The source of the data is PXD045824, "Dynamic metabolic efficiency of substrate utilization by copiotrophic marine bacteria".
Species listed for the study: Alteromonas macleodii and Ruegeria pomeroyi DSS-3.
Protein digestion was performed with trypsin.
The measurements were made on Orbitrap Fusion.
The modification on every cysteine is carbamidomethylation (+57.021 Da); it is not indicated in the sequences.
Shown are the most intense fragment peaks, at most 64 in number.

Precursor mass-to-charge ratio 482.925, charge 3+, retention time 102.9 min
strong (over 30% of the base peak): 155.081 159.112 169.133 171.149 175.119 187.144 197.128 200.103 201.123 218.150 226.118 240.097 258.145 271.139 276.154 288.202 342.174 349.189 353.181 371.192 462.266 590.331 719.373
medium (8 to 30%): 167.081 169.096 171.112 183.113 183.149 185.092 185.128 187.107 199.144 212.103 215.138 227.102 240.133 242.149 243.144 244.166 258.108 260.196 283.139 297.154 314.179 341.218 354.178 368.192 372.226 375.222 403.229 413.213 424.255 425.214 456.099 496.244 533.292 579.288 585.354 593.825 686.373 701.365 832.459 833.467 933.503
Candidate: AAAGAATTLEQLMAK (prob. 99%)
Modified residues: none; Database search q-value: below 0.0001; Source protein: Translation initiation factor IF-2 (infB, Q5LWL4); Measured neutral mass: 1445.753 Da
Fragment annotation: 200.103 = internal AAG; 201.123 = y2-NH3; 218.150 = y2; 243.144 = a4; 271.139 = b4; 314.179 = a5; 342.174 = b5; 349.189 = y3; 353.181 = internal LEQ-H2O; 371.192 = internal LEQ; 413.213 = b6; 590.331 = y5; 701.365 = y6-H2O; 719.373 = y6; 832.459 = y7; 833.467 = y7 iso1; 933.503 = y8